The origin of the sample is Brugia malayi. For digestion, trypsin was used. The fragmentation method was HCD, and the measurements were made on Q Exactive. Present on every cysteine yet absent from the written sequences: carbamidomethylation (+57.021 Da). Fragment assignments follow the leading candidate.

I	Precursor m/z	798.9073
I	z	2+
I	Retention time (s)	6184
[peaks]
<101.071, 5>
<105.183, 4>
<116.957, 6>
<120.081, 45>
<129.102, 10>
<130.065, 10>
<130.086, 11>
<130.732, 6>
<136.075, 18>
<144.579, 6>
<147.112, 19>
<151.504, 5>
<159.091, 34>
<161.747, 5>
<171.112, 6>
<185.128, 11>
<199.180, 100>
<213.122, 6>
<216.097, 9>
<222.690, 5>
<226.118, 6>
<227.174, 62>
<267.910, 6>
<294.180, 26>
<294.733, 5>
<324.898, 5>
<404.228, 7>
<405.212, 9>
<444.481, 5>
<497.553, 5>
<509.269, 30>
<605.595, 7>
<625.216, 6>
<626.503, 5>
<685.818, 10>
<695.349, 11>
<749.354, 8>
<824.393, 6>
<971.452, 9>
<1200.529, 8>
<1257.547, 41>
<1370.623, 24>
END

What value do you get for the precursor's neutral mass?
The expression (m/z − 1.00728) × 2 evaluates to 1595.800 Da.

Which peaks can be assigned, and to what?
imm Q 101.071 | imm F 120.081 | y_1-H2O+ 129.102 | y_1-NH3+ 130.086 | y_1+ 147.112 | imm W 159.091 | int(LG) 171.112 | a_2+ 199.180 | int(SQ) 216.097 | b_2+ 227.174 | y_2+ 294.180 | y_3-H2O+ 404.228 | y_3-NH3+ 405.212 | y_4+ 509.269 | y_11++ 685.818 | y_5+ 695.349 | y_6+ 824.393 | y_7+ 971.452 | y_9+ 1200.529 | y_10+ 1257.547 | y_11+ 1370.623

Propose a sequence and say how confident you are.
LLLGNDFEWSQFK - secure

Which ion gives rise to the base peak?
m/z 199.180 is assigned as a_2+, that is, the first 2 residues (LL), charge 1+, minus CO.

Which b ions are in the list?
b2.

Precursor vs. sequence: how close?
Theoretical m/z 798.9065; mass error +1.0 ppm.